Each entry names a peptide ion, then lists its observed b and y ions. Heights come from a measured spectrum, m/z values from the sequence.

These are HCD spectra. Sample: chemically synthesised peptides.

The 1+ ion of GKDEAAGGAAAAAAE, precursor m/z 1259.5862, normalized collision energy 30
301.151/15% (b3)
501.230/16% (b5)
572.267/49% (b6)
629.289/22% (b7)
686.310/21% (b8)
757.348/67% (b9)
828.385/100% (b10)
899.422/95% (b11)
970.459/98% (b12)
1041.496/90% (b13)
1112.533/58% (b14)

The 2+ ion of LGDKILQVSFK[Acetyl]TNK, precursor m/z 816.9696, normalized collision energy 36
147.113/16% (y1)
171.113/11% (b2)
261.156/37% (y2)
286.140/23% (b3)
362.203/50% (y3)
414.235/64% (b4)
497.272/7% (y8^2)
527.319/100% (b5)
532.309/54% (y4)
610.356/7% (y10^2)
640.403/28% (b6)
679.377/31% (y5)
766.409/68% (y6)
768.461/15% (b7)
865.478/43% (y7)
867.530/15% (b8)
954.562/3% (b9)
993.536/34% (y8)
1106.620/67% (y9)
1219.704/21% (y10)

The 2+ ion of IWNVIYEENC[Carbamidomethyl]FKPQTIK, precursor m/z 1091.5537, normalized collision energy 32
147.113/7% (y1)
260.197/4% (y2)
300.171/53% (b2)
361.245/10% (y3)
414.214/100% (b3)
489.303/3% (y4)
513.282/60% (b4)
586.356/81% (y5)
626.366/11% (b5)
632.821/1% (y10^2)
697.343/1% (y11^2)
714.451/15% (y6)
778.874/6% (y12^2)
789.429/3% (b6)
835.416/5% (y13^2)
861.519/6% (y7)
884.951/3% (y14^2)
918.472/3% (b7)
941.972/6% (y15^2)
1021.550/7% (y8)
1035.012/3% (y16^2)
1047.515/2% (b8)
1135.593/11% (y9)
1264.635/13% (y10)
1321.588/2% (b10)
1393.678/19% (y11)
1556.741/37% (y12)
1669.825/17% (y13)
1768.894/4% (y14)
1882.937/4% (y15)

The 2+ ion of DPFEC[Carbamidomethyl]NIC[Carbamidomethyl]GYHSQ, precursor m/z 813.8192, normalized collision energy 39
147.076/17% (y1)
213.087/100% (b2)
234.108/25% (y2)
360.155/58% (b3)
371.167/98% (y3)
489.198/23% (b4)
534.231/11% (y4)
591.252/25% (y5)
649.229/7% (b5)
751.283/27% (y6)
763.272/3% (b6)
864.367/8% (y7)
876.356/2% (b7)
978.410/5% (y8)
1138.440/5% (y9)
1267.483/2% (y10)

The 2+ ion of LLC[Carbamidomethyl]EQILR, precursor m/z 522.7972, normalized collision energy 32
175.119/11% (y1)
227.175/16% (b2)
288.203/9% (y2)
387.206/4% (b3)
401.287/8% (y3)
409.713/16% (y6^2)
466.255/5% (y7^2)
529.346/18% (y4)
644.307/2% (b5)
658.388/28% (y5)
818.419/100% (y6)
931.503/13% (y7)

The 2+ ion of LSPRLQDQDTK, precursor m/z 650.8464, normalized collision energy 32
147.113/24% (y1)
201.123/11% (b2)
248.160/86% (y2)
363.187/9% (y3)
454.277/5% (b4)
491.246/22% (y4)
527.270/1% (b9^2)
550.788/25% (y9^2)
567.361/1% (b5)
594.304/12% (y10^2)
606.273/5% (y5)
695.420/11% (b6)
810.447/54% (b7)
847.416/5% (y7)
938.505/8% (b8)
1053.532/100% (b9)
1100.569/10% (y9)
1154.580/15% (b10)

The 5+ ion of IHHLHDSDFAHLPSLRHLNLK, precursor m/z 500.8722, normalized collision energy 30
147.113/17% (y1)
244.166/5% (y4^2)
251.150/33% (b2)
260.197/7% (y2)
319.680/4% (b5^2)
359.889/7% (y9^3)
374.240/2% (y3)
377.193/1% (b6^2)
388.209/7% (b3)
437.539/20% (b11^3)
443.270/6% (y11^3)
478.223/17% (b8^2)
490.804/5% (y8^2)
515.972/3% (y13^3)
539.330/100% (y9^2)
551.757/15% (b9^2)
583.325/5% (y15^3)
587.275/26% (b10^2)
595.872/18% (y10^2)
621.667/5% (y16^3)
655.805/14% (b11^2)
664.401/5% (y11^2)
667.354/6% (y17^3)
699.920/2% (y12^2)
747.719/5% (b19^3)
955.438/3% (b8)
980.600/2% (y8)
1077.653/11% (y9)
1173.544/12% (b10)

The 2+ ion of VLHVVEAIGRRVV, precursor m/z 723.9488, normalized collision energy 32
350.219/44% (b3)
373.256/4% (y3)
449.287/18% (b4)
499.809/3% (y9^2)
548.355/8% (b5)
549.343/4% (y10^2)
615.875/20% (b11^2)
617.873/38% (y11^2)
665.409/8% (b12^2)
674.415/100% (y12^2)
677.398/9% (b6)
748.435/6% (b7)
770.500/13% (y7)
899.542/6% (y8)
998.611/12% (y9)
1097.679/7% (y10)

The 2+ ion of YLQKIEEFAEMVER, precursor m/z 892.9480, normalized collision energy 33
175.119/14% (y1)
277.155/19% (b2)
304.162/4% (y2)
403.230/4% (y3)
405.213/20% (b3)
533.308/6% (b4)
534.270/14% (y4)
646.392/21% (b5)
663.313/8% (y5)
690.845/22% (y11^2)
734.350/19% (y6)
754.874/6% (y12^2)
775.435/6% (b6)
811.416/4% (y13^2)
881.419/29% (y7)
904.477/3% (b7)
1010.461/33% (y8)
1139.504/100% (y9)
1251.626/2% (b10)
1252.588/85% (y10)
1380.683/35% (y11)
1508.741/10% (y12)

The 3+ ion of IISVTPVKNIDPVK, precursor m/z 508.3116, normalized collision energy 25
147.113/2% (y1)
227.175/11% (b2)
343.234/11% (y3)
505.306/7% (y9^2)
555.830/7% (y10^2)
605.364/2% (y11^2)
648.880/100% (y12^2)
705.422/19% (y13^2)
1009.604/4% (y9)

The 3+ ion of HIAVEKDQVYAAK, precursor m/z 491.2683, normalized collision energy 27
147.113/21% (y1)
218.150/11% (y2)
251.150/51% (b2)
289.187/8% (y3)
322.187/7% (b3)
397.214/16% (b7^2)
421.256/14% (b4)
452.250/18% (y4)
461.243/5% (b8^2)
461.753/11% (y8^2)
510.777/8% (b9^2)
526.275/9% (y9^2)
550.298/19% (b5)
551.319/17% (y5)
575.809/11% (y10^2)
592.309/4% (b10^2)
611.327/100% (y11^2)
627.828/8% (b11^2)
663.346/8% (b12^2)
667.869/32% (y12^2)
678.393/3% (b6)
679.377/11% (y6)
793.420/1% (b7)
794.404/19% (y7)
922.499/4% (y8)
1051.542/4% (y9)

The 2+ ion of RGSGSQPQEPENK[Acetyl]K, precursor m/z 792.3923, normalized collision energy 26
147.113/7% (y1)
317.218/18% (y2)
431.261/22% (y3)
573.274/48% (b6)
657.357/79% (y5)
719.339/37% (b13^2)
786.399/6% (y6)
798.385/13% (b8)
927.428/100% (b9)
1011.511/27% (y8)
1153.523/23% (b11)
1267.566/15% (b12)
1437.672/5% (b13)

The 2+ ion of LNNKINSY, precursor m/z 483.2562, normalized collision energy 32
182.081/100% (y1)
228.134/17% (b2)
269.113/24% (y2)
342.177/5% (b3)
392.719/9% (b7^2)
470.272/19% (b4)
583.356/8% (b5)
624.335/11% (y5)
697.399/8% (b6)
738.378/19% (y6)
784.431/28% (b7)
852.421/24% (y7)

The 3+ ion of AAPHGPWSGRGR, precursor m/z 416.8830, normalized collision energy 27
143.081/8% (b2)
175.119/4% (y1)
377.193/3% (b4)
408.217/13% (y7^2)
436.728/100% (y8^2)
505.257/58% (y9^2)
553.784/68% (y10^2)
589.302/3% (y11^2)
872.449/3% (y8)